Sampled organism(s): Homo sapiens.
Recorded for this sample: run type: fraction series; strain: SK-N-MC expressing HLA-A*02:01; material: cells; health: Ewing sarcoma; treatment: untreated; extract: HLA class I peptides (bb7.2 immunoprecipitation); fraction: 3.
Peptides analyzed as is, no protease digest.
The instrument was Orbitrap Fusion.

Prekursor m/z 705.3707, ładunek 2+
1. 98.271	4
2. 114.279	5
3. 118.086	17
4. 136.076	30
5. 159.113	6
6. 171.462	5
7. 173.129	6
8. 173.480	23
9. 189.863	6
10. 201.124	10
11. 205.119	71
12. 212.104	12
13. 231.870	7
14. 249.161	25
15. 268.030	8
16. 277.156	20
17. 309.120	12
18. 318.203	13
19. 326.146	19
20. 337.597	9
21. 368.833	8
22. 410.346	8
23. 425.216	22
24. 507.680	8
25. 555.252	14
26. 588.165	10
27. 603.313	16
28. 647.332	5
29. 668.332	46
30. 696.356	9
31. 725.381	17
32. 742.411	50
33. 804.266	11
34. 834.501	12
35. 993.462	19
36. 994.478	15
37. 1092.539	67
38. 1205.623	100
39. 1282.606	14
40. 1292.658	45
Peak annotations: 118.086 is y1 +V, 205.119 is y2 +S, 318.203 is y3 +L, 742.411 is y7, 277.156 is b2 +YL, 668.332 is b5 +LDY, 993.462 is b8 +PNN, 1092.539 is b9 +V, 1205.623 is b10 +L, 1292.658 is b11 +S, 725.381 is y7-NH3, 249.161 is a2, 173.129 is internal LS-CO, 201.124 is internal LS, 212.104 is internal PN, 326.146 is internal PNN, 425.216 is internal PNNV, 136.076 is Y immonium
First choice: YLLDYPNNVLSV [0.99]
Mods: none
Molecular formula: C66H100N14O20
Calculated monoisotopic mass: 1408.7238 Da
Matched intensity: 73%
Bond coverage: 6 of 11
Species: Homo sapiens
Residues whose order the peaks leave open: Y1-L2, L3-Y5, P6-N8